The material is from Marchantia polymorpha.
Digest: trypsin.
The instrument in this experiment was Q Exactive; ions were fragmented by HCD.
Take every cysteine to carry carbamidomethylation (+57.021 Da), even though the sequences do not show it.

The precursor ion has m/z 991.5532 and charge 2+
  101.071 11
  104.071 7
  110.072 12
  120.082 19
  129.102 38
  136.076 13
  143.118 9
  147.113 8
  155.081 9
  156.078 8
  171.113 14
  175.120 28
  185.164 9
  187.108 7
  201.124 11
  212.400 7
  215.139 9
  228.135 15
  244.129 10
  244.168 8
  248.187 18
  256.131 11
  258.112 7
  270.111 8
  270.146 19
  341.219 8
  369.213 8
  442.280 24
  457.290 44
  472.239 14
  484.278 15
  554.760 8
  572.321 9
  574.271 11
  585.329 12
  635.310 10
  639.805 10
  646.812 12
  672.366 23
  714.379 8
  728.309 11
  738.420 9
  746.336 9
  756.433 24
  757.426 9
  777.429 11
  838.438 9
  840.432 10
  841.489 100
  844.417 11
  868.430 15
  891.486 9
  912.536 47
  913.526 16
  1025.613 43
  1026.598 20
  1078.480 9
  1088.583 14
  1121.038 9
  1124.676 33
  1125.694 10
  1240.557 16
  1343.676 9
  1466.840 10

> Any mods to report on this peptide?
Negative.

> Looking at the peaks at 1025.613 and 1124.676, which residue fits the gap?
Between the peaks lies a gap of 99.063, matching valine (V), for which the residue mass is 99.068.

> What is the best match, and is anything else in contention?
1) LSSVEDNLVLGVALDGPKR (confidence 0.99)

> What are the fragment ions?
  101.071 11 n/a
  104.071 7 n/a
  110.072 12 n/a
  120.082 19 n/a
  129.102 38 n/a
  136.076 13 n/a
  143.118 9 n/a
  147.113 8 n/a
  155.081 9 n/a
  156.078 8 n/a
  171.113 14 n/a
  175.120 28 y1
  185.164 9 n/a
  187.108 7 n/a
  201.124 11 b2
  212.400 7 n/a
  215.139 9 n/a
  228.135 15 int GVA
  244.129 10 n/a
  244.168 8 n/a
  248.187 18 n/a
  256.131 11 n/a
  258.112 7 n/a
  270.111 8 int DGP
  270.146 19 b3-H2O
  341.219 8 int LGVA
  369.213 8 b4-H2O
  442.280 24 n/a
  457.290 44 y4
  472.239 14 n/a
  484.278 15 n/a
  554.760 8 n/a
  572.321 9 y5
  574.271 11 n/a
  585.329 12 n/a
  635.310 10 n/a
  639.805 10 n/a
  646.812 12 n/a
  672.366 23 n/a
  714.379 8 n/a
  728.309 11 b7-NH3
  738.420 9 y7-H2O
  746.336 9 n/a
  756.433 24 y7
  757.426 9 n/a
  777.429 11 n/a
  838.438 9 n/a
  840.432 10 n/a
  841.489 100 n/a
  844.417 11 n/a
  868.430 15 n/a
  891.486 9 y17²⁺
  912.536 47 y9
  913.526 16 n/a
  1025.613 43 y10
  1026.598 20 n/a
  1078.480 9 n/a
  1088.583 14 n/a
  1121.038 9 n/a
  1124.676 33 y11
  1125.694 10 n/a
  1240.557 16 n/a
  1343.676 9 n/a
  1466.840 10 y14

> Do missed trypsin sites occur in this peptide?
1 missed: after K18.